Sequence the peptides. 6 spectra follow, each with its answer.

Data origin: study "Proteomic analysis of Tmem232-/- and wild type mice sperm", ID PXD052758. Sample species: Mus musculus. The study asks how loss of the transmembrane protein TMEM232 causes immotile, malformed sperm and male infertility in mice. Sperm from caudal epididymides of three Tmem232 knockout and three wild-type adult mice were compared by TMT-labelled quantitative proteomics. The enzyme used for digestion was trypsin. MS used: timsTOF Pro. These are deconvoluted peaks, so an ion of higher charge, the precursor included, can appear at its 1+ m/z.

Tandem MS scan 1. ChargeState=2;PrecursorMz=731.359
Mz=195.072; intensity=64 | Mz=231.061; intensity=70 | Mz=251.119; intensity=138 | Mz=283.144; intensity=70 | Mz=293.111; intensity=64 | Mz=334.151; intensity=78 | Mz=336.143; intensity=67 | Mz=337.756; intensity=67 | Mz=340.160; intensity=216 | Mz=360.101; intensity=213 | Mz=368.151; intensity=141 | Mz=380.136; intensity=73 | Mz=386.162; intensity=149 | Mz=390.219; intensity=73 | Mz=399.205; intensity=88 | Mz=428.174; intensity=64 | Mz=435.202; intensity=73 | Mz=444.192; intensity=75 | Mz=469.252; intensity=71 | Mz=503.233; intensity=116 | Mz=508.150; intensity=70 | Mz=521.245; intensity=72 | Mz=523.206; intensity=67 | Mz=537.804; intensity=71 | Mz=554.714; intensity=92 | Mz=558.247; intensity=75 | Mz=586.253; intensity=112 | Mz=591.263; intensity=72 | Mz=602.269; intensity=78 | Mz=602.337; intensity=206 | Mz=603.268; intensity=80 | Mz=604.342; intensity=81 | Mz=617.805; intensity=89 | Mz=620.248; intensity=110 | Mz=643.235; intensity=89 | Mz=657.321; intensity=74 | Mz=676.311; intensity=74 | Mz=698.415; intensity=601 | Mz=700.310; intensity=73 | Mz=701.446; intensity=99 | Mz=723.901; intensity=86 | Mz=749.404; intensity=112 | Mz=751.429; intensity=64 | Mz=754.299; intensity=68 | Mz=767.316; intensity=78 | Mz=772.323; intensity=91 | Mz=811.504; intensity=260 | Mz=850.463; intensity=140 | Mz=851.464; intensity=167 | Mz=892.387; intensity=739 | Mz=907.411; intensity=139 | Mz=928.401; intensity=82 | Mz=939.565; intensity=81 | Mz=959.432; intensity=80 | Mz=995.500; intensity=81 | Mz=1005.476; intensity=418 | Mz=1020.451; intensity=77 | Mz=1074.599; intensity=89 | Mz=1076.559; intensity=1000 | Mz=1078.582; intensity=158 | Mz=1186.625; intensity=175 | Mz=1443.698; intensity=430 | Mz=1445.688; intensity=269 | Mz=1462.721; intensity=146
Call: QEQPETFWIQR - highly likely, 90%
Chemical formula: C66H96N18O20; Calculated mass: 1460.7048 Da
Annotated peaks:
602.337 → y4
749.404 → y5
850.463 → y6
1076.559 → y8
386.162 → b3
368.151 → b3-H2O

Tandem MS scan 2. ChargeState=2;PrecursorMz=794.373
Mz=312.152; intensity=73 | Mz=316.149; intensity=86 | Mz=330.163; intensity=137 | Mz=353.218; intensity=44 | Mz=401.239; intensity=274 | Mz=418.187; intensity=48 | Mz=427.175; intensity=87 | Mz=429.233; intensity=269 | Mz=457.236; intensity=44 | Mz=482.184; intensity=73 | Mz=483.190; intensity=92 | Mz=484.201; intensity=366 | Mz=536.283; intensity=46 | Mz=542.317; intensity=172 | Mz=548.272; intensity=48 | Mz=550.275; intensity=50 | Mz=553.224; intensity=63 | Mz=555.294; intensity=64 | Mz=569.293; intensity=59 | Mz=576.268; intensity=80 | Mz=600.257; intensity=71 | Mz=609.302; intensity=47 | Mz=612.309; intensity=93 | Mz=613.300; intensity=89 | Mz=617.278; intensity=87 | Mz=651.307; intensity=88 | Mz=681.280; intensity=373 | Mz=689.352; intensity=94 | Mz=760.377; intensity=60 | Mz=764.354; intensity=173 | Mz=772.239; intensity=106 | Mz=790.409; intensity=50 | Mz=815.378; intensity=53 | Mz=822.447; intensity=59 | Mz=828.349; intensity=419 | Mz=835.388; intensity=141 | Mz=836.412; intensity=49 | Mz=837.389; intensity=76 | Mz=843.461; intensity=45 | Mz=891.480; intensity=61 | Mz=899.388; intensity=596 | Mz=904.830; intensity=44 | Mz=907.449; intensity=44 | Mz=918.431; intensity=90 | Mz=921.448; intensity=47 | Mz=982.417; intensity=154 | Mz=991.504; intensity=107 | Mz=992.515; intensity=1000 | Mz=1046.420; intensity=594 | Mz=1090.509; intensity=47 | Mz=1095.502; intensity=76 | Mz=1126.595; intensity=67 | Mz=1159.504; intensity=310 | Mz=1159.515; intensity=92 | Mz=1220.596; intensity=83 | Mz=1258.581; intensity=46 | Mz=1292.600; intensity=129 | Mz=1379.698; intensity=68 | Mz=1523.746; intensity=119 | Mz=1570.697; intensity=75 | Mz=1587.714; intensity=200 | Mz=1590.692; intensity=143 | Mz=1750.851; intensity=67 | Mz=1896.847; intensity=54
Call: ITDVIM[Oxidation]AFQAM[Oxidation]C[Carbamidomethyl]R - almost certain, 99%
Chemical formula: C66H110N18O21S3; Calculated mass: 1586.7255 Da
Annotated peaks:
482.184 → y3
553.224 → y4
681.280 → y5
828.349 → y6
899.388 → y7
1046.420 → y8
1159.504 → y9
1258.581 → y10
330.163 → b3
429.233 → b4
542.317 → b5
689.352 → b6
907.449 → b8
418.187 → y3-CH4SO
617.278 → y5-CH4SO
764.354 → y6-CH4SO
835.388 → y7-CH4SO
982.417 → y8-CH4SO
1095.502 → y9-CH4SO
312.152 → b3-H2O
843.461 → b8-CH4SO
401.239 → a4
316.149 → internal TDV

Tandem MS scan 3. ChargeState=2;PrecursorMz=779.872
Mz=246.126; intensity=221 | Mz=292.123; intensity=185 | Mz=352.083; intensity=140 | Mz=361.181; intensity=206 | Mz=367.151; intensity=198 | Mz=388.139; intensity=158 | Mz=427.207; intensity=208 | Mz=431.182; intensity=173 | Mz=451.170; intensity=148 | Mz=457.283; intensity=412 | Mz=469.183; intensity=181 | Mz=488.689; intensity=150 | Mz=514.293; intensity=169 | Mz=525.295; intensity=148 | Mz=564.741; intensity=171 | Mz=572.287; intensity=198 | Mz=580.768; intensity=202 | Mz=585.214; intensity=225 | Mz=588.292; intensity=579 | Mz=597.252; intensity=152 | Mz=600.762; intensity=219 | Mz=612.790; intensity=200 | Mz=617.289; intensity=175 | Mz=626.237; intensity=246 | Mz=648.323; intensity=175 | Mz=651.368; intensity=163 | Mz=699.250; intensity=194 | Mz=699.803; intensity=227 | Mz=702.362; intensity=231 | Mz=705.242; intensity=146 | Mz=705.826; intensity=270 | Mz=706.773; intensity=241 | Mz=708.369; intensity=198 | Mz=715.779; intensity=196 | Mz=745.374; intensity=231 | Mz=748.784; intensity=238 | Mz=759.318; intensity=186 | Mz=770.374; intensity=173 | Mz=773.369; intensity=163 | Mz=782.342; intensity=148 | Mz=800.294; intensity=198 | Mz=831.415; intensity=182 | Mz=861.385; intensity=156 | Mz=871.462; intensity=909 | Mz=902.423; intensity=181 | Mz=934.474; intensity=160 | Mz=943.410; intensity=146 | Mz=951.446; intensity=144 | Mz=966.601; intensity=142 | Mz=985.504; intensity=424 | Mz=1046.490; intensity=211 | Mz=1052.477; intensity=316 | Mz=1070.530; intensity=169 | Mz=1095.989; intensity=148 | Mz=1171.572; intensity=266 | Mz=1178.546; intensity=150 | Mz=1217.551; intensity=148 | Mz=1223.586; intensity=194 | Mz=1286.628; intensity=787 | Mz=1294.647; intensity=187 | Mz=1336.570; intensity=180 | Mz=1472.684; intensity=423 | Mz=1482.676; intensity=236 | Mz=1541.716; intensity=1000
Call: SWNWNAVDEGPKR - highly likely, 90%
Chemical formula: C69H99N21O21; Calculated mass: 1557.7324 Da
Annotated peaks:
457.283 → y4
871.462 → y8
985.504 → y9
1171.572 → y10
759.318 → b6
246.126 → a2

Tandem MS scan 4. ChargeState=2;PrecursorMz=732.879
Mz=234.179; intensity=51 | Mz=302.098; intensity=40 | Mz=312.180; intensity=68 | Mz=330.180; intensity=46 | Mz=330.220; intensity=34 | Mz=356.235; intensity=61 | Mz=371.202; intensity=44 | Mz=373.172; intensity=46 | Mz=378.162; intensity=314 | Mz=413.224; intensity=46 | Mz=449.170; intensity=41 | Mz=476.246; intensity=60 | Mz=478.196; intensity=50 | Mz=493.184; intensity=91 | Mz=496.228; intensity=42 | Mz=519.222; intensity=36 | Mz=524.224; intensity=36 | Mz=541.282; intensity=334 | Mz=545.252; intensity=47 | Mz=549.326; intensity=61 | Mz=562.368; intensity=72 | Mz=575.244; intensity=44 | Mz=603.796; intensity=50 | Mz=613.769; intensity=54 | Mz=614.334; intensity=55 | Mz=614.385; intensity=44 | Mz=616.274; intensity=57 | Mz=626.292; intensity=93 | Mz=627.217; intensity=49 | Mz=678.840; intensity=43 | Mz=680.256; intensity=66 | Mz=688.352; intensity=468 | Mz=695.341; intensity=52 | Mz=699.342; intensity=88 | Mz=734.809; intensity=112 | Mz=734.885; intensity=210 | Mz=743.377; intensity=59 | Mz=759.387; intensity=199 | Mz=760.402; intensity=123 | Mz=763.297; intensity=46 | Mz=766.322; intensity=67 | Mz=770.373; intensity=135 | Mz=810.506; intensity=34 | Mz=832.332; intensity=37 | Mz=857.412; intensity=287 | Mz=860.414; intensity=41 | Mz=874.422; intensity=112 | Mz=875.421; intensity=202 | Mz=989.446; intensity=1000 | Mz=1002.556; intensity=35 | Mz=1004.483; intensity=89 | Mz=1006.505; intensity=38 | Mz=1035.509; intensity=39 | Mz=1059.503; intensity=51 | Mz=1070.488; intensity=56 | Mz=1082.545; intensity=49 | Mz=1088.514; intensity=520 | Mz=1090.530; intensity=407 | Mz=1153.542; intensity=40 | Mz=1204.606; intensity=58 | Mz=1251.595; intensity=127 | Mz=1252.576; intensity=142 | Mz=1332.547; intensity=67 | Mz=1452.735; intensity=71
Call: LFLSFSGSDVQHK - highly likely, 90%
Chemical formula: C67H101N17O20; Calculated mass: 1463.7409 Da
Annotated peaks:
770.373 → y7
857.412 → y8
1004.483 → y9
1204.606 → y11
695.341 → y6-H2O
356.235 → b3-H2O
1035.509 → b10-H2O

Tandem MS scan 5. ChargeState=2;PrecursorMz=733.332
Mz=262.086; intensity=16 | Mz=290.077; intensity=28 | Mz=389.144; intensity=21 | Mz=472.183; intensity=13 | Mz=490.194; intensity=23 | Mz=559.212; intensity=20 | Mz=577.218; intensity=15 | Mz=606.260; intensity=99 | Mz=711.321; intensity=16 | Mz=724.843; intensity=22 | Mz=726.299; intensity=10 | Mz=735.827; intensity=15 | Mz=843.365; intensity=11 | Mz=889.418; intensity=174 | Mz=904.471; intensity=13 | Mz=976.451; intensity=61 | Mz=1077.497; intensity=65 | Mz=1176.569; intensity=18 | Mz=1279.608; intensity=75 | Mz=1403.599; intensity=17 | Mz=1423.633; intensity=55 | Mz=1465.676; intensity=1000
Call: C[Carbamidomethyl]EVTSPSVPSSC[Carbamidomethyl]R - highly likely, 90%
Chemical formula: C57H96N18O23S2; Calculated mass: 1464.6337 Da
Annotated peaks:
606.260 → y5
889.418 → y8
976.451 → y9
1077.497 → y10
1176.569 → y11
290.077 → b2
389.144 → b3
490.194 → b4
577.218 → b5
472.183 → b4-H2O
559.212 → b5-H2O
262.086 → a2

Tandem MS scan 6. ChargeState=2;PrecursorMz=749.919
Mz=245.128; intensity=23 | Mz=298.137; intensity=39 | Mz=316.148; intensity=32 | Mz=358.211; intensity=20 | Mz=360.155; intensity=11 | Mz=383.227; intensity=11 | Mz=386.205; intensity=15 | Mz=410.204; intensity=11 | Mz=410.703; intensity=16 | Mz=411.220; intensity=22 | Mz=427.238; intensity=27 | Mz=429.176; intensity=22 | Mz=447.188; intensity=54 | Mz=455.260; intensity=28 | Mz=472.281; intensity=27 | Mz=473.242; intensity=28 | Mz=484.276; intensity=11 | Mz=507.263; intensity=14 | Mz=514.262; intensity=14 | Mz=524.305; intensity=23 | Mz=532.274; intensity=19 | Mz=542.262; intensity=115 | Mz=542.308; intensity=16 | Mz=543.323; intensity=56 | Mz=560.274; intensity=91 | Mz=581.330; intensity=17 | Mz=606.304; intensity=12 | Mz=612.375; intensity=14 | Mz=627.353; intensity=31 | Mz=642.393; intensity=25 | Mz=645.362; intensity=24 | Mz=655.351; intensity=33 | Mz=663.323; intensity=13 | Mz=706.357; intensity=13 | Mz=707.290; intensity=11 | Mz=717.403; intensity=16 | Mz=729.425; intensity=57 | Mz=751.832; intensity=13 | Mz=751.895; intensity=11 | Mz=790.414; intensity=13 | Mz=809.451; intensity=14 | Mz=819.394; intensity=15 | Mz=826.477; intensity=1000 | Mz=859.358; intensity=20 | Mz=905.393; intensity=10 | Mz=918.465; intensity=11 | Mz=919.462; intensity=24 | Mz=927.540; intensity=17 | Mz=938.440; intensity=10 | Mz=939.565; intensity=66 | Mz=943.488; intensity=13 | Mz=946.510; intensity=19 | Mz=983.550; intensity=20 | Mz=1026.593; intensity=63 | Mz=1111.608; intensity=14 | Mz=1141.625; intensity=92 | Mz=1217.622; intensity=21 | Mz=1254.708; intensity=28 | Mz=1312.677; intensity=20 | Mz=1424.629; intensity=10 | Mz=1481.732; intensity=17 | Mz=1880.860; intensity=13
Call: MLIDSIPSVAPTVR - almost certain, 99%
Chemical formula: C66H115N17O20S; Calculated mass: 1497.8225 Da
Annotated peaks:
472.281 → y4
543.323 → y5
642.393 → y6
729.425 → y7
826.477 → y8
939.565 → y9
1026.593 → y10
1141.625 → y11
1254.708 → y12
245.128 → b2
358.211 → b3
473.242 → b4
560.274 → b5
455.260 → y4-NH3
809.451 → y8-NH3
542.262 → b5-H2O
655.351 → b6-H2O
298.137 → internal IDS-H2O
316.148 → internal IDS